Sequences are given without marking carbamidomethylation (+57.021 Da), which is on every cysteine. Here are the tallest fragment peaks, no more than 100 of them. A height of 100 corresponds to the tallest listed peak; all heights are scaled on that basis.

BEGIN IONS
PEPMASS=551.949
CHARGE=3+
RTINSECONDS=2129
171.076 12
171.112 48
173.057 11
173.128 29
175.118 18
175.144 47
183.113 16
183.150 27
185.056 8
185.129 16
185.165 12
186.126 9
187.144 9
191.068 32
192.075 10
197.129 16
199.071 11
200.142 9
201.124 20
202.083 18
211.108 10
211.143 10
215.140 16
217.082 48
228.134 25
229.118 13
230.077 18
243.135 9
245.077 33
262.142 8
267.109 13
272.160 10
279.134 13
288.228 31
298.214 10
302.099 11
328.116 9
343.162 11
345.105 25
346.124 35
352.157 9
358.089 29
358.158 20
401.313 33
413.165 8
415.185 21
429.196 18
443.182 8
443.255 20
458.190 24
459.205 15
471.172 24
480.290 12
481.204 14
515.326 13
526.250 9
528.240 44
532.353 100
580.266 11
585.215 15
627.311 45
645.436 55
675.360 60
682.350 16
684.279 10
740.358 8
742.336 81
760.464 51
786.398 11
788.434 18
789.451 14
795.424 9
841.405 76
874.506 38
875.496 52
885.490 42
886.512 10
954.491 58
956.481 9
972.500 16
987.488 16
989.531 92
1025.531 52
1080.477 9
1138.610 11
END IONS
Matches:
- GLTDELALVDVHEDK | high, 99%
Formula: C71H116N18O27
Theoretical neutral mass: 1652.8257 Da
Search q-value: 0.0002
Protein match: L-lactate dehydrogenase (LOC101686916, A0A8U0NHL0)
Assignments: 742.336 y(6)+; 841.405 y(7)+; 954.491 y(8)+; 1025.531 y(9)+; 171.112 b(2)+; 627.311 y(5)+; 528.240 y(4)+; 346.124 TDE internal; 358.158 DEL internal; 429.196 DELA internal; 682.350 b(7)-H2O+; 459.205 LTDE internal; 481.204 DVHE internal; 1138.610 y(10)+; 298.214 LAL internal; 272.160 b(3)+; 795.424 b(8)-H2O+; 328.116 TDE-H2O internal; 262.142 y(2)+

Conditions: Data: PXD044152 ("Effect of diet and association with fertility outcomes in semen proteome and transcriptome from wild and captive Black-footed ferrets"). Taxon: Mustela nigripes. Sample details: material: semen (pooled by diet group); method: C18 nanoLC 60 min, Orbitrap Exploris 480, data-dependent acquisition. Peptides were generated by digestion with trypsin.